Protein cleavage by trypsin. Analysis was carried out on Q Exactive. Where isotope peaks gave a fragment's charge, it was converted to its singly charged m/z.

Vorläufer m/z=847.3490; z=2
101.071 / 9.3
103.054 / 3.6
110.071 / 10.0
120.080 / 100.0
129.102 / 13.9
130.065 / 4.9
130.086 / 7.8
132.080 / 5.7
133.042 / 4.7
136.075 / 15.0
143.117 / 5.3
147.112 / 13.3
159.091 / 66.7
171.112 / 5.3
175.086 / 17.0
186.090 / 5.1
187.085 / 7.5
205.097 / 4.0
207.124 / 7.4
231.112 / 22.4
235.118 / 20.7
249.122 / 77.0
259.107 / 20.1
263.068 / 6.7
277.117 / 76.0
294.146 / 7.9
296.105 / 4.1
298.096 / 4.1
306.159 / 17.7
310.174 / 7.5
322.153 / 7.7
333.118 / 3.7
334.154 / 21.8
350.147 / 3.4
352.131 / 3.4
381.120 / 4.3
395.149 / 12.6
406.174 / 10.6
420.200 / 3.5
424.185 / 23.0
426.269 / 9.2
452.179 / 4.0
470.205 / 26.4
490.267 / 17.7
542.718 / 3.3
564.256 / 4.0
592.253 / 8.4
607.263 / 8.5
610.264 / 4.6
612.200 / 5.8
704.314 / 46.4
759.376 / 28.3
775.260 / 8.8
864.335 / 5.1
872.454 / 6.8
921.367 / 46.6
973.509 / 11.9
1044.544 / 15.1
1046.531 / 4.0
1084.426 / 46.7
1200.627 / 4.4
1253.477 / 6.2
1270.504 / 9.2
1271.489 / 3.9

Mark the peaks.
y1 at 147.11; y2 at 310.17; y3 at 470.21; y4 at 607.26; y5 at 704.31; y7 at 921.37; y8 at 1084.43; y8++ at 542.72; y9 at 1270.50; b2 at 277.12; b3 at 424.19; b4 at 610.26; y1-H2O at 129.10; y1-NH3 at 130.09; y9-NH3 at 1253.48; b2-H2O at 259.11; b3-H2O at 406.17; b4-H2O at 592.25; a2 at 249.12; internal PH-CO at 207.12; internal PH at 235.12; internal HC[Carbamidomethyl] at 298.10; internal FW-CO at 306.16; internal WY-CO at 322.15; internal FW at 334.15; internal WY at 350.15; internal YGC[Carbamidomethyl] at 381.12; internal C[Carbamidomethyl]PH at 395.15; H immonium at 110.07; F immonium at 120.08; C(cam) immonium at 133.04; Y immonium at 136.08; W immonium at 159.09

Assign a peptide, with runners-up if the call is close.
#1 EFFWYGC[Carbamidomethyl]PHC[Carbamidomethyl]YK [99%]

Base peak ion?
m/z: 120.080 | Ion: F immonium | Description: the immonium ion of phenylalanine

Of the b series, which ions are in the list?
b2, b3 and b4.

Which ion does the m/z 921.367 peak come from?
You are looking at y7 at m/z 921.367, which corresponds to the last 7 residues (GCPHCYK), charge 1+.